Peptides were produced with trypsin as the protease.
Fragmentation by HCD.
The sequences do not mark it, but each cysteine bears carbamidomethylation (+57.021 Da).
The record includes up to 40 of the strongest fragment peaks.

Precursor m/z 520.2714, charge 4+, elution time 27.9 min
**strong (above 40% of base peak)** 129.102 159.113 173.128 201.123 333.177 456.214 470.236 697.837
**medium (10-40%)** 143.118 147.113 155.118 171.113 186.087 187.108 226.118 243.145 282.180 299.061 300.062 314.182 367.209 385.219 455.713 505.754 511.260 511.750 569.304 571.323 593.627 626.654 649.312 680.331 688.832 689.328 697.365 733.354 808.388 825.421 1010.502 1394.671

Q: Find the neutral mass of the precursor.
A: 2077.056 Da; that is (m/z − 1.00728) times 4.

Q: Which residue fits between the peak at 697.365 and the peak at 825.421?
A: Measured gap 128.056 versus residue mass 128.059: a match to glutamine (Q).

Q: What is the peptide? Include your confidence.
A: LSVANKAPGTEGQQQVHGEK
Confidence: secure, 99%
Runners-up: -

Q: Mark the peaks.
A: 697.837 y(13)^2 | 159.113 internal SV-CO | 173.128 a(2) | 129.102 y(1)-H2O | 201.123 b(2) | 470.236 y(4) | 333.177 y(3) | 733.354 y(14)^2 | 385.219 internal ANKA | 689.328 y(13)-NH3^2 | 688.832 y(13)-H2O^2 | 187.108 internal SV | 569.304 y(5) | 314.182 internal ANK | 1010.502 y(9) | 825.421 y(7) | 147.113 y(1) | 697.365 y(6) | 808.388 y(7)-NH3 | 226.118 internal APG | 171.113 internal VA | 243.145 internal NK | 186.087 internal AN | 505.754 y(9)^2 | 593.627 y(17)^3 | 282.180 b(3)-H2O | 143.118 internal VA-CO | 680.331 y(6)-NH3 | 626.654 y(18)^3 | 1394.671 y(13) | 649.312 y(12)^2

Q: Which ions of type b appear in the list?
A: b2.